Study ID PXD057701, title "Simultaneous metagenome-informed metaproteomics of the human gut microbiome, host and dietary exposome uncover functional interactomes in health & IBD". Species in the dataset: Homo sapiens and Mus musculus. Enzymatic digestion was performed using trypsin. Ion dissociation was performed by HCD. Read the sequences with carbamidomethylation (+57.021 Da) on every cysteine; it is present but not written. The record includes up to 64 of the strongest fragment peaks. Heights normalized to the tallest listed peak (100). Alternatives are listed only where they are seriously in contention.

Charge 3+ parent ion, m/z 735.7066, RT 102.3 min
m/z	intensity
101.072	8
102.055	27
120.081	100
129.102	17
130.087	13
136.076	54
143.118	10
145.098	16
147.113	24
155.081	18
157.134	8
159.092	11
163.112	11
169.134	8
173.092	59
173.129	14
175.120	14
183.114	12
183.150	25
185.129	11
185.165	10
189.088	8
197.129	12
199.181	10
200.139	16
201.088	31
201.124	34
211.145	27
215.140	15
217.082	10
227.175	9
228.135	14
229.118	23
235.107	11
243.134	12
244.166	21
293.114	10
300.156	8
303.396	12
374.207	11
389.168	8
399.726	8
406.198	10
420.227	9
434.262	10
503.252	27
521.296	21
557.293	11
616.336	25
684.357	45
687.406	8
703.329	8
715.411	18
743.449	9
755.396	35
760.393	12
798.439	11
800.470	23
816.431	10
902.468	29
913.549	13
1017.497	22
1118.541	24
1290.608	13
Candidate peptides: {"AEPLYELVTATDFAYSSTVK": "99%"}
Mods: none; Explained intensity: 66%; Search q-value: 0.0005; From protein: Complement component C8 beta chain (C8b, Q8BH35); Residues: 466-485; Protein's organism: Mus musculus
Interpreted peaks: 120.081 -> imm. F; 173.092 -> a2; 136.076 -> imm. Y; 684.357 -> y6; 755.396 -> y7; 201.124 -> int(VT); 201.088 -> b2; 902.468 -> y8; 102.055 -> imm. E; 503.252 -> int(EPLY); 211.145 -> int(PL); 183.150 -> int(PL-CO); 616.336 -> int(PLYEL); 147.113 -> y1; 1118.541 -> y10; 1017.497 -> y9; 521.296 -> y5; 129.102 -> y1-H2O; 215.140 -> int(EL-CO); 173.129 -> int(VT-CO); 130.087 -> y1-NH3; 183.114 -> int(VT-H2O); 243.134 -> int(EL); 374.207 -> int(PLY); 235.107 -> int(AY); 293.114 -> int(YE); 406.198 -> int(LYE); 217.082 -> int(TD); 434.262 -> y4; 189.088 -> int(ST); 389.168 -> int(TATD); 703.329 -> b6